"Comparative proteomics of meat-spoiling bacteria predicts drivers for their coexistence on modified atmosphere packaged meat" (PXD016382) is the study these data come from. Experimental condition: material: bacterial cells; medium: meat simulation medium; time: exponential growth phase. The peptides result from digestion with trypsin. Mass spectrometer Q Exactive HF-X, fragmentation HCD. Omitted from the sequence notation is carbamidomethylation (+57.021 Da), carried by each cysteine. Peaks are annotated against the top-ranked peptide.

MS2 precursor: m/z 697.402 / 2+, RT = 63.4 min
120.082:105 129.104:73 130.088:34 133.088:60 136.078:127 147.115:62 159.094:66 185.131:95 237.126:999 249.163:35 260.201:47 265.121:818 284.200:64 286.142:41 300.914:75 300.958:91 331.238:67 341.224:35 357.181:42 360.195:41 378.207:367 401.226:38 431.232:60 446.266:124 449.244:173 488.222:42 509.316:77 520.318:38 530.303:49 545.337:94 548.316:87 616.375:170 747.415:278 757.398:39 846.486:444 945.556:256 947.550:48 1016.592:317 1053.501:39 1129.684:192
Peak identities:
147.115 y1 +K
260.201 y2 +L
331.238 y3 +A
446.266 y4 +D
545.337 y5 +V
616.375 y6 +A
747.415 y7 +M
846.486 y8 +V
945.556 y9 +V
1016.592 y10 +A
1129.684 y11 +L
265.121 b2 +TY
378.207 b3 +L
449.244 b4 +A
548.316 b5 +V
129.104 y1-H2O
130.088 y1-NH3
360.195 b3-H2O
431.232 b4-H2O
530.303 b5-H2O
237.126 a2
520.318 a5
185.131 int. LA
284.200 int. LAV
286.142 int. AVD
357.181 int. AVDA
401.226 int. AVVM
136.078 Y immonium
Top hit: TYLAVVMAVDALK
Probability correct: 99%
PTMs: none
Protein match: PhoH-like protein (RAK27_04865, A0AAW9JN08)
Taxon: Carnobacterium maltaromaticum
Observed mass: 1392.789 Da
Residues whose order the peaks leave open: T1-Y2